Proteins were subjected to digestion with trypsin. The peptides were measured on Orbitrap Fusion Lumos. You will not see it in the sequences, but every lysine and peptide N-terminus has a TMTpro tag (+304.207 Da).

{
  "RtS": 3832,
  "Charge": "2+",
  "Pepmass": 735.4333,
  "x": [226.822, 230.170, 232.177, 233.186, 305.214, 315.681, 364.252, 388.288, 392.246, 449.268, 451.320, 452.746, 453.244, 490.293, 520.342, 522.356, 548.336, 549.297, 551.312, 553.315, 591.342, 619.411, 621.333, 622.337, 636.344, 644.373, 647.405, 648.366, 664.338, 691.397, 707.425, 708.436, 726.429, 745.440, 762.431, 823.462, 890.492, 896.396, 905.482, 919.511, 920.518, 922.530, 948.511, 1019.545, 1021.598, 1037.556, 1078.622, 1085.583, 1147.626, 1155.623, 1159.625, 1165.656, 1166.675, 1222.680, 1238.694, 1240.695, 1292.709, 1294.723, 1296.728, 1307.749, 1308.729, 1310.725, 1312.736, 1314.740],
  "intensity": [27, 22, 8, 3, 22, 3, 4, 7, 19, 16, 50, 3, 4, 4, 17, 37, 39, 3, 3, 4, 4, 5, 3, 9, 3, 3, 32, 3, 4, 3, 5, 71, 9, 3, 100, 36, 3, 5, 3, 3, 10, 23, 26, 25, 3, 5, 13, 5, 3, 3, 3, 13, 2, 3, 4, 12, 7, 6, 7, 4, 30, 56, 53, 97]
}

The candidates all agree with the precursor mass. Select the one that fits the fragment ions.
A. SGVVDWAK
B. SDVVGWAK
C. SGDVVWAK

Option A. Ion types: b and y; matched: 14 for A, 8 for B and 10 for C.

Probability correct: 99%
Peak labels: {"b5+": 762.431, "y3+": 708.436, "y1+": 451.320, "b3+": 548.336, "y2+": 522.356, "y4+": 823.462, "b4+": 647.405, "b6+": 948.511, "b7+": 1019.545, "y5+": 922.530, "whole tag": 305.214, "b1+": 392.246, "a3+": 520.342, "b2+": 449.268, "y7+": 1078.622, "a6+": 920.518, "prec-H2O++": 726.429, "a4+": 619.411, "a1+": 364.252, "y6+": 1021.598}